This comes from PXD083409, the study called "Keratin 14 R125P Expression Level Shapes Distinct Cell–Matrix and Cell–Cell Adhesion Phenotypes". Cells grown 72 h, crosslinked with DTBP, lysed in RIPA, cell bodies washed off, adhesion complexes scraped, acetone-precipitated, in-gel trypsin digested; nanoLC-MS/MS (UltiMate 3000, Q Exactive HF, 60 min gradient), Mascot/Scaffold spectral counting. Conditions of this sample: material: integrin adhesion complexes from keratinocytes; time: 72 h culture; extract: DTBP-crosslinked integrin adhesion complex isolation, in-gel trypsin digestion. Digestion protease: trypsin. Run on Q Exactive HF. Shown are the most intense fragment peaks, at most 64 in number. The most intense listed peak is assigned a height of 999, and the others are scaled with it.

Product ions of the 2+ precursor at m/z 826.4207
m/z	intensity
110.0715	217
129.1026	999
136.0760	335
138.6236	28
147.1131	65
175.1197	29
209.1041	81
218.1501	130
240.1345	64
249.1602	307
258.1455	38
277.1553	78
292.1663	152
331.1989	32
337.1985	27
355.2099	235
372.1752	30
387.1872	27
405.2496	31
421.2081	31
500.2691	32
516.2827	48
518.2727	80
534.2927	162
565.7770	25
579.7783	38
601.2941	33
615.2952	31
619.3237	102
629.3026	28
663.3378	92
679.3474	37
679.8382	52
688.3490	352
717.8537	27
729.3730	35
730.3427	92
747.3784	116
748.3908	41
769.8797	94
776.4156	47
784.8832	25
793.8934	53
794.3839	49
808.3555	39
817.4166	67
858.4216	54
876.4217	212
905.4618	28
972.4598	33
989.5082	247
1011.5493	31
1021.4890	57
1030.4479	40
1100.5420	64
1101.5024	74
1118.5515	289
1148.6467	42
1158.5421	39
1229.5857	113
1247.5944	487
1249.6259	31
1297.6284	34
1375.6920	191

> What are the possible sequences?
{"LYKEELEQTYHAK": 0.99}

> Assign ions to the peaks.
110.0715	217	immonium H
129.1026	999	y1-H2O
136.0760	335	immonium Y
138.6236	28	?
147.1131	65	y1
175.1197	29	?
209.1041	81	HA internal
218.1501	130	y2
240.1345	64	KE-H2O internal
249.1602	307	a2
258.1455	38	KE internal
277.1553	78	b2
292.1663	152	YK internal
331.1989	32	?
337.1985	27	y3-H2O
355.2099	235	y3
372.1752	30	EEL internal
387.1872	27	KEE internal
405.2496	31	b3
421.2081	31	YKE internal
500.2691	32	KEEL internal
516.2827	48	b4-H2O
518.2727	80	y4
534.2927	162	b4
565.7770	25	?
579.7783	38	?
601.2941	33	?
615.2952	31	y10-H2O++
619.3237	102	y5
629.3026	28	?
663.3378	92	b5
679.3474	37	y11-H2O++
679.8382	52	y11-NH3++
688.3490	352	y11++
717.8537	27	b11++
729.3730	35	y6-H2O
730.3427	92	?
747.3784	116	y6
748.3908	41	?
769.8797	94	y12++
776.4156	47	b6
784.8832	25	?
793.8934	53	?
794.3839	49	?
808.3555	39	?
817.4166	67	prec-H2O++
858.4216	54	y7-H2O
876.4217	212	y7
905.4618	28	b7
972.4598	33	?
989.5082	247	y8
1011.5493	31	?
1021.4890	57	?
1030.4479	40	?
1100.5420	64	y9-H2O
1101.5024	74	?
1118.5515	289	y9
1148.6467	42	?
1158.5421	39	?
1229.5857	113	y10-H2O
1247.5944	487	y10
1249.6259	31	?
1297.6284	34	b10
1375.6920	191	y11